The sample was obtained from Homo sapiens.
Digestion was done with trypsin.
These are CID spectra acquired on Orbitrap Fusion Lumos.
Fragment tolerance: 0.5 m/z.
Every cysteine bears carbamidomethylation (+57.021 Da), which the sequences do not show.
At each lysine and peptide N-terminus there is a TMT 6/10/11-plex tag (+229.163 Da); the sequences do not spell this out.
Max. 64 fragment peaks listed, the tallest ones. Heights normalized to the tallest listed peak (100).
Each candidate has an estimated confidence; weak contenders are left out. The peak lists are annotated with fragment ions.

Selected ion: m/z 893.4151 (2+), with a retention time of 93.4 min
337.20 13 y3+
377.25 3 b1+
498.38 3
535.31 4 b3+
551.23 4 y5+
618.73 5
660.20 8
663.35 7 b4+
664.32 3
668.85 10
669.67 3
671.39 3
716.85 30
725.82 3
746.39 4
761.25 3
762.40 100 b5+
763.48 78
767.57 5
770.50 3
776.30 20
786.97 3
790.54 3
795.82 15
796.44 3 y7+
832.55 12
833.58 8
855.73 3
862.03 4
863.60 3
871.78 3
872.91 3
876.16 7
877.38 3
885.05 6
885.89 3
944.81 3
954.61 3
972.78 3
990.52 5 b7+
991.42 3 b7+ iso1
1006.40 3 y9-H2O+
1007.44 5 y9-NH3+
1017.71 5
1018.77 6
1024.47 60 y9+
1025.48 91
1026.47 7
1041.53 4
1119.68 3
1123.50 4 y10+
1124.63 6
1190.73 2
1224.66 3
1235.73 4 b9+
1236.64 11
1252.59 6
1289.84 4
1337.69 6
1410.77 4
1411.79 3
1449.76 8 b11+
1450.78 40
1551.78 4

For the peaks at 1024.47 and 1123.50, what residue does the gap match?
The observed gap, 99.03, agrees with the residue mass of valine (V), 99.07.

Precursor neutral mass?
1784.816 Da, i.e. (m/z − 1.00728) × 2.

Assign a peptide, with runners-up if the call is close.
  M(+15.99)SAQVPMNMTITGC [very strong, 99%]

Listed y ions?
y3, y5, y7, y9 and y10.

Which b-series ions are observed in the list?
b1, b3, b4, b5, b7, b9 and b11.

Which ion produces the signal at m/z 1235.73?
The identity of the m/z 1235.73 peak is b9+: the first 9 residues (MSAQVPMNM), charge 1+.